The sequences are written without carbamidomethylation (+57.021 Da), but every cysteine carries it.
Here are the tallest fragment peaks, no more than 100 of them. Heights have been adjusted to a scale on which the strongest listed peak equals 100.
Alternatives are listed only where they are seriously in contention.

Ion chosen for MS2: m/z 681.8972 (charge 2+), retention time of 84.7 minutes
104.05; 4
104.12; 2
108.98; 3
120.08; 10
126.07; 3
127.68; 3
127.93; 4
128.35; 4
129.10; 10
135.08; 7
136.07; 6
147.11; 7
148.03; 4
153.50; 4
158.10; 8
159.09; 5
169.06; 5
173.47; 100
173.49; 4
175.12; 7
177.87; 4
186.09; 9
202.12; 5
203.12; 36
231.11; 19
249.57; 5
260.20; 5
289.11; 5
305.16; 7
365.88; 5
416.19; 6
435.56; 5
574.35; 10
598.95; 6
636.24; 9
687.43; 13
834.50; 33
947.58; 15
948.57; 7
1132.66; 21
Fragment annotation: {"imm(M)": 104.05, "imm(F)": 120.08, "y1-H2O": 129.10, "y1": 147.11, "internal-GQ": 186.09, "a2": 203.12, "b2": 231.11, "y2": 260.20, "b4": 416.19, "y6": 574.35, "y7": 687.43, "y8": 834.50, "y9": 947.58, "y11": 1132.66}
Proposed peptide: MVGQIFLGGSILK, 0.99
Elemental formula: C63H107N15O16S
Precursor error: +4.2 ppm
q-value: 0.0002
Protein: Methanethiol oxidase (H4Q32_017369, A0ABQ8LWP1)
Protein positions: 309-321
Organism: Labeo rohita

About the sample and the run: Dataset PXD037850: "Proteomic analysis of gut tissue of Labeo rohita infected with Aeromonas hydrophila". The biological material was derived from Labeo rohita. Conditions of this sample: material: intestine tissue; treatment: vehicle (PBS injection); time: 48 hours post infection. The proteins were cleaved with trypsin. Instrument: Orbitrap Fusion, HCD.